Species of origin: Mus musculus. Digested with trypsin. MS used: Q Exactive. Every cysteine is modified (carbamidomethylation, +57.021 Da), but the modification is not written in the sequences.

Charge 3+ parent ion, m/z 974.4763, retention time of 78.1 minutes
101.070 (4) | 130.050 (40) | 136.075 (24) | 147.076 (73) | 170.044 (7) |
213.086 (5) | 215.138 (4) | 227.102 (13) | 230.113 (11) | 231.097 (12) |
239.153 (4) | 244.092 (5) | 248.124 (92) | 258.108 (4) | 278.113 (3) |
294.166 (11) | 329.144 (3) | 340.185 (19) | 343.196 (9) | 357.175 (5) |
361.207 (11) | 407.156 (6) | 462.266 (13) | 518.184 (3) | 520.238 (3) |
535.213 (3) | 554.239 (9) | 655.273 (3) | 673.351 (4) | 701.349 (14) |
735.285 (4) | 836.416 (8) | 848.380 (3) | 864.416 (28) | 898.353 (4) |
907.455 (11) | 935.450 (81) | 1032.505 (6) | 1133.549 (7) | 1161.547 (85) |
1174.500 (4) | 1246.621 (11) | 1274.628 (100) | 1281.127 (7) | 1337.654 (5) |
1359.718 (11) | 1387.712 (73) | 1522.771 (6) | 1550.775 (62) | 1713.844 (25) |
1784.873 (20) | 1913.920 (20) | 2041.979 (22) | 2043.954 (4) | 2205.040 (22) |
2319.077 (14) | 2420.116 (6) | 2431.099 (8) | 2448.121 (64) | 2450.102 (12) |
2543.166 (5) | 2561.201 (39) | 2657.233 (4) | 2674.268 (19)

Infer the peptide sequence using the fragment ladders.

Precursor (3+) at m/z 974.4763: neutral mass 2920.407 Da.

y series, read from the C-terminus, starting from water plus a proton (19.018):
y1 147.076: +128.058 = Q
y2 248.124: +101.048 = T
y3 361.207: +113.083 = L/I
Delta (MH+ - last y): 2560.21 = unidentified residues

Start at 1.007 (a proton) and follow the b series from the N-terminus:
b2 294.166: +293.159 = a gap, perhaps H + R
b 701.349: +407.183 = unidentified residues
b 864.416: +163.067 = Y
b 935.450: +71.034 = A
b 1032.505: +97.055 = P
b 1161.547: +129.042 = E
b 1274.628: +113.081 = L/I
b 1387.712: +113.084 = L/I
b 1550.775: +163.063 = Y
b 1713.844: +163.069 = Y
b 1784.873: +71.029 = A
b 1913.920: +129.047 = E
b 2041.979: +128.059 = Q
b 2205.040: +163.061 = Y
b 2319.077: +114.037 = N
b 2448.121: +129.044 = E
b 2561.201: +113.080 = L/I
b 2674.268: +113.067 = L/I
From the final b ion to the whole peptide (MH+ minus water): 229.14 = a gap, perhaps K + T

These singly charged ions give only part of the sequence: {293.159}{407.183}YAPELLYYAEQYNELLTQ. Mass does not tell L from I, so L stands for either.

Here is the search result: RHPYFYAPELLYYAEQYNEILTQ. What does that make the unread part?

Gap 293.159 -> RH (293.160)
Gap 407.183 -> PYF (407.185)
Its calculated mass is 2920.407 Da, and the precursor gives 2920.407.

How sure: 0.99
Ions assigned:
- y1, 147.076
- y2, 248.124
- y3, 361.207
- b2, 294.166
- b5, 701.349
- b6, 864.416
- b7, 935.450
- b8, 1032.505
- b9, 1161.547
- b10, 1274.628
- b11, 1387.712
- b12, 1550.775
- b13, 1713.844
- b14, 1784.873
- b15, 1913.920
- b16, 2041.979
- b17, 2205.040
- b18, 2319.077
- b19, 2448.121
- b20, 2561.201
- b21, 2674.268
- b21++, 1337.654
- y1-NH3, 130.050
- y2-H2O, 230.113
- y2-NH3, 231.097
- y3-H2O, 343.196
- b19-NH3, 2431.099
- a5, 673.351
- a6, 836.416
- a7, 907.455
- a9, 1133.549
- a11, 1359.718
- a12, 1522.771
- a19, 2420.116
- internal-LT, 215.138
- internal-PE, 227.102
- internal-NE, 244.092
- internal-EQ, 258.108
- internal-YN, 278.113
- internal-AEQ, 329.144
- internal-PEL, 340.185
- internal-NEI, 357.175
- internal-YNE, 407.156
- internal-YNEI, 520.238
- internal-EQYN, 535.213
- Q immonium, 101.070
- Y immonium, 136.075